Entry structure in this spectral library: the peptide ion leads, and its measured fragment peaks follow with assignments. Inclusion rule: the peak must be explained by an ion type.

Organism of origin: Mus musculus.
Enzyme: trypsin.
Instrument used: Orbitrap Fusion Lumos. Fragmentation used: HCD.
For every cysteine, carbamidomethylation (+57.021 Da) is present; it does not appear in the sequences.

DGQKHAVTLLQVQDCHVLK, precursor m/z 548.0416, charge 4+
129.102 | 83 [y1-18]; 147.112 | 65 [y1]; 260.197 | 35 [y2]; 283.638 | 42 [b5(2+)]; 319.157 | 36 [b6(2+)]; 404.127 | 49 [int(QDC)]; 419.218 | 40 [b8(2+)]; 466.753 | 53 [b9-18(2+)]; 475.758 | 100 [b9(2+)]; 532.300 | 72 [b10(2+)]
555.272 | 36 [y9-17(2+)]; 596.327 | 57 [b11(2+)]; 596.832 | 60 [b11(2+) iso1]; 656.359 | 37 [y5]; 727.395 | 30 [y12(2+)]; 771.384 | 100 [y6]; 882.412 | 68 [y7-17]; 899.436 | 95 [y7]; 998.503 | 66 [y8]
Certainty: 99%

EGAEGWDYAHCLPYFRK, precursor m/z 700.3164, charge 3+
120.081 | 41 [imm. F]; 129.103 | 63 [y1-18]; 136.076 | 31 [imm. Y]; 147.113 | 56 [y1]; 159.092 | 79 [imm. W]; 240.097 | 23 [b3-18]; 560.794 | 25 [y8(2+)]; 710.404 | 67 [y5]; 735.355 | 32 [y11(2+)]; 735.853 | 35 [y11(2+) iso1]
823.475 | 24 [y6]; 828.398 | 23 [y12(2+)]; 828.898 | 27 [y12(2+) iso1]; 856.903 | 100 [y13(2+)]; 912.414 | 26 [y14-18(2+)]; 983.521 | 30 [y7]; 1120.576 | 24 [y8]
Certainty: 99%

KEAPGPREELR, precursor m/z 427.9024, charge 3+
175.119 | 98 [y1]; 230.150 | 72 [a2]; 288.203 | 27 [y2]; 311.172 | 27 [b3-18]; 391.708 | 20 [y6-17(2+)]; 400.226 | 78 [y6(2+)]; 477.263 | 68 [y8(2+)]; 685.365 | 30 [y5-17]; 702.388 | 100 [y5]; 799.452 | 24 [y6]
856.464 | 25 [y7]
Certainty: 99%

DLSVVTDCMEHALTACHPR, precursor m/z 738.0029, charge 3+
201.123 | 72 [a2]; 229.119 | 36 [b2]; 298.140 | 53 [b3-18]; 316.149 | 22 [b3]; 397.207 | 26 [b4-18]; 741.351 | 24 [y6]; 799.337 | 22 [y13(2+)]; 799.836 | 29 [y13(2+) iso1]; 849.863 | 80 [y14(2+)]; 854.421 | 18 [y7]
899.393 | 100 [y15(2+)]; 925.465 | 21 [y8]; 948.935 | 32 [y16(2+)]; 992.448 | 55 [y17(2+)]; 1062.516 | 71 [y9]
Certainty: 99%